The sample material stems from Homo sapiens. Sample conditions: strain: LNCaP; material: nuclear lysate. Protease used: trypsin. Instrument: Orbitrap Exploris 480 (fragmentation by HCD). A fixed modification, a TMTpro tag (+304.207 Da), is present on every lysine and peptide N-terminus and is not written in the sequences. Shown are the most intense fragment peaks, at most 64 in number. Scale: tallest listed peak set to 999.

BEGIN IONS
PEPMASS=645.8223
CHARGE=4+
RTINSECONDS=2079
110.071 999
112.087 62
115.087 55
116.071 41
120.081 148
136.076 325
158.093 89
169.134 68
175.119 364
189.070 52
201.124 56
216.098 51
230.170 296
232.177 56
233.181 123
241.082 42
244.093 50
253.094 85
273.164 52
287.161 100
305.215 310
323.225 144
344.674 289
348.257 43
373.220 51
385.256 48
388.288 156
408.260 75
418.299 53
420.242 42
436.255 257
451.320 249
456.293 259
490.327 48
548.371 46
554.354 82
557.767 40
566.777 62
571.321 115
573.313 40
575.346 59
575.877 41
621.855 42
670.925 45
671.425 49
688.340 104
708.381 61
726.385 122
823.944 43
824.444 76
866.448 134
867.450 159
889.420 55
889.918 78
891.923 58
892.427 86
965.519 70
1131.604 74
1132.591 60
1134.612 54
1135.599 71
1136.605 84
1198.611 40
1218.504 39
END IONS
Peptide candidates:
* MHDLNTDQENLVGTHDAPIR: 0.99
Chemical formula: C102[13C]7H175N31[15N]2O37S; Mass error: -4.7 ppm; Share of listed intensity explained: 50%; Species: Homo sapiens; Residues the ladder does not order: L4-L11, G13-T14, P18-I19
Fragment matches: 110.071 imm(H), 112.087 imm(R-NH3), 158.093 y1-NH3, 175.119 y1, 216.098 NT internal, 244.093 DQ internal, 253.094 HD internal, 287.161 b2++, 305.215 whole tag, 344.674 b3++, 385.256 y3, 408.260 a1, 436.255 b1, 456.293 y4, 557.767 b7-NH3++, 571.321 y5, 573.313 b2, 688.340 b3, 708.381 y6, 866.448 y8, 965.519 y9